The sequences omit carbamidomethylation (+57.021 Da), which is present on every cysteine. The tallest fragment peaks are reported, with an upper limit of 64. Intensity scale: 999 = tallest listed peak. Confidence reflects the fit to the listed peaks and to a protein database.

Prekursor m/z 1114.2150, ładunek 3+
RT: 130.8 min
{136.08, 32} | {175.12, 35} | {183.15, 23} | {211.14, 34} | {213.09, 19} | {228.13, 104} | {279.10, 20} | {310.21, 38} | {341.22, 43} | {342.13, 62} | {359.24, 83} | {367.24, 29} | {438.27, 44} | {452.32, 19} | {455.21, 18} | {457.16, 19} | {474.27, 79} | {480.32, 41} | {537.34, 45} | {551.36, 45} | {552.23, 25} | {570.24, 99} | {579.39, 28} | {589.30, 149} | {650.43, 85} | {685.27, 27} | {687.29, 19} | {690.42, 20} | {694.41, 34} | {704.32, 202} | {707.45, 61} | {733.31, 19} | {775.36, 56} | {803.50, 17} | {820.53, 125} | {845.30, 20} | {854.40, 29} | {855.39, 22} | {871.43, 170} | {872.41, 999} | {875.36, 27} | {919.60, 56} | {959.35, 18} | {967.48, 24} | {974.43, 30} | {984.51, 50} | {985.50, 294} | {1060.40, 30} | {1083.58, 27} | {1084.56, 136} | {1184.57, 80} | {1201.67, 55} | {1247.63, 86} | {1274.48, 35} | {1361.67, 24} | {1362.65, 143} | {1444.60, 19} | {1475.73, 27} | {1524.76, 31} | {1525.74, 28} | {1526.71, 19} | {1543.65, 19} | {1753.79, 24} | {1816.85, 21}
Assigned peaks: 175.12 (y1+); 359.24 (y3+); 474.27 (y4+); 589.30 (y5+); 704.32 (y6+); 775.36 (y7+); 872.41 (y8+); 985.50 (y9+); 1084.56 (y10+); 1247.63 (y11+); 1362.65 (y12+); 1475.73 (y13+); 1816.85 (y16+); 228.13 (b2+); 341.22 (b3+); 438.27 (b4+); 551.36 (b5+); 650.43 (b6+); 707.45 (b7+); 820.53 (b8+); 919.60 (b9+); 687.29 (y6-NH3+); 854.40 (y8-H2O+); 855.39 (y8-NH3+); 967.48 (y9-H2O+); 690.42 (b7-NH3+); 803.50 (b8-NH3+); 183.15 (int(IP-CO)); 211.14 (int(IP)); 213.09 (int(DP)); 279.10 (int(DY)); 310.21 (int(PIV)); 342.13 (int(PDE)); 367.24 (int(PIVG)); 455.21 (int(PDEI)); 457.16 (int(DPDE)); 480.32 (int(PIVGI)); 570.24 (int(PDEID)); 579.39 (int(PIVGIV)); 733.31 (int(PDEIDY)); 136.08 (imm. Y)
Rank 1: LNIPIVGIVDTNCDPDEIDYVIPAN[Deamidated]DDAIR (prob. 99%)
Modified residues: deamidation on N25
Error: +1.5 ppm
Bond coverage: 21 of 29
Protein: Small ribosomal subunit protein uS2 (rpsB, P66543)
Location: 179-208
Taxon: Staphylococcus aureus
Order not shown by the fragments: L1-N2, D10-D14, P15-E17, A28-I29

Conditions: Sampled organism(s): Staphylococcus aureus. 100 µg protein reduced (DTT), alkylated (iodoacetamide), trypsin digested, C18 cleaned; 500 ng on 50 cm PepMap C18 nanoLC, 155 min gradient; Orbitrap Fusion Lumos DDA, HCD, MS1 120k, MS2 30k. Digested with trypsin. The spectra were recorded on Orbitrap Fusion Lumos.